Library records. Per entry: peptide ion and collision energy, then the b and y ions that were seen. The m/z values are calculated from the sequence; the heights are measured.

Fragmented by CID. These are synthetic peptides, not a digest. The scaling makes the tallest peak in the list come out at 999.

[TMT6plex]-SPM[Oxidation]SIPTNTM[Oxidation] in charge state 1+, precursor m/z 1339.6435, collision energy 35
<peaks>
- m/z 561.290 (I=50) b3
- m/z 579.244 (I=160) y5
- m/z 648.322 (I=130) b4
- m/z 761.406 (I=999) b5
- m/z 858.459 (I=10) b6
- m/z 959.507 (I=280) b7
- m/z 1023.449 (I=220) y9
- m/z 1073.550 (I=120) b8
- m/z 1174.598 (I=170) b9
</peaks>

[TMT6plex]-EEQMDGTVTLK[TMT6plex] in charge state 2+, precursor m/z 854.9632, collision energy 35
<peaks>
- m/z 359.213 (I=170) b1
- m/z 376.276 (I=340) y1
- m/z 488.255 (I=270) b2
- m/z 489.360 (I=220) y2
- m/z 590.407 (I=430) y3
- m/z 616.314 (I=330) b3
- m/z 689.476 (I=180) y4
- m/z 747.354 (I=230) b4
- m/z 790.524 (I=130) y5
- m/z 847.545 (I=559) y6
- m/z 862.381 (I=999) b5
- m/z 919.403 (I=80) b6
- m/z 962.572 (I=270) y7
- m/z 1020.451 (I=190) b7
- m/z 1093.612 (I=180) y8
- m/z 1119.519 (I=210) b8
- m/z 1220.567 (I=150) b9
- m/z 1221.671 (I=180) y9
- m/z 1333.651 (I=140) b10
- m/z 1350.714 (I=160) y10
</peaks>

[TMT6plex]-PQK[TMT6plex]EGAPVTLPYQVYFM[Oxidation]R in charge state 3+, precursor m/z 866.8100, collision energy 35
<peaks>
- m/z 471.295 (I=166) b4++
- m/z 499.805 (I=250) b5++
- m/z 535.324 (I=999) b6++
- m/z 583.850 (I=166) b7++
- m/z 632.286 (I=83) y4
- m/z 633.385 (I=583) b8++
- m/z 683.908 (I=749) b9++
- m/z 731.354 (I=833) y5
- m/z 740.450 (I=916) b10++
- m/z 812.539 (I=166) b3
- m/z 934.538 (I=166) b13++
- m/z 984.072 (I=83) b14++
- m/z 1069.641 (I=333) b6
- m/z 1119.529 (I=583) y8
- m/z 1333.661 (I=83) y10
- m/z 1479.894 (I=83) b10
- m/z 1529.782 (I=83) y12
</peaks>

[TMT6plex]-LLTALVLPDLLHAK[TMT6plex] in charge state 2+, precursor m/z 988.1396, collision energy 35
<peaks>
- m/z 343.254 (I=80) b1
- m/z 376.276 (I=110) y1
- m/z 447.313 (I=120) y2
- m/z 456.338 (I=110) b2
- m/z 557.386 (I=120) b3
- m/z 584.372 (I=170) y3
- m/z 628.423 (I=250) b4
- m/z 697.456 (I=70) y4
- m/z 741.507 (I=460) b5
- m/z 760.474 (I=20) y12++
- m/z 764.987 (I=30) b12++
- m/z 800.505 (I=30) b13++
- m/z 810.540 (I=230) y5
- m/z 817.016 (I=20) y13++
- m/z 840.576 (I=819) b6
- m/z 925.567 (I=90) y6
- m/z 953.660 (I=859) b7
- m/z 1022.620 (I=999) y7
- m/z 1050.712 (I=10) b8
- m/z 1135.704 (I=589) y8
- m/z 1165.739 (I=100) b9
- m/z 1234.772 (I=330) y9
- m/z 1278.823 (I=30) b10
- m/z 1347.856 (I=220) y10
- m/z 1391.907 (I=60) b11
- m/z 1418.893 (I=120) y11
- m/z 1519.941 (I=130) y12
- m/z 1528.966 (I=60) b12
- m/z 1600.004 (I=50) b13
- m/z 1633.025 (I=100) y13
</peaks>

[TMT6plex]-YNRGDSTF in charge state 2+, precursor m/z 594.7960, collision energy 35
<peaks>
- m/z 267.134 (I=30) y2
- m/z 360.703 (I=20) b4++
- m/z 393.234 (I=40) b1
- m/z 418.217 (I=999) b5++
- m/z 461.733 (I=100) b6++
- m/z 507.276 (I=40) b2
- m/z 512.256 (I=120) b7++
- m/z 663.378 (I=20) b3
- m/z 682.315 (I=10) y6
- m/z 796.358 (I=40) y7
- m/z 835.426 (I=10) b5
- m/z 922.458 (I=10) b6
</peaks>

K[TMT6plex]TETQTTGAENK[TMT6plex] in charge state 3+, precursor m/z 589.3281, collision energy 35
<peaks>
- m/z 230.160 (I=151) b2++
- m/z 245.663 (I=30) y2++
- m/z 294.681 (I=61) b3++
- m/z 345.205 (I=30) b4++
- m/z 374.214 (I=151) y5++
- m/z 376.276 (I=726) y1
- m/z 409.234 (I=61) b5++
- m/z 424.737 (I=151) y6++
- m/z 459.313 (I=61) b2
- m/z 459.758 (I=242) b6++
- m/z 475.261 (I=363) y7++
- m/z 490.319 (I=787) y2
- m/z 510.282 (I=363) b7++
- m/z 538.793 (I=242) b8++
- m/z 539.291 (I=212) y8++
- m/z 574.311 (I=545) b9++
- m/z 619.361 (I=848) y3
- m/z 638.833 (I=999) b10++
- m/z 689.403 (I=61) b4
- m/z 690.398 (I=212) y4
- m/z 695.854 (I=515) b11++
- m/z 704.859 (I=91) y11++
- m/z 747.420 (I=484) y5
- m/z 817.462 (I=151) b5
- m/z 848.468 (I=121) y6
- m/z 918.509 (I=61) b6
- m/z 1019.557 (I=30) b7
</peaks>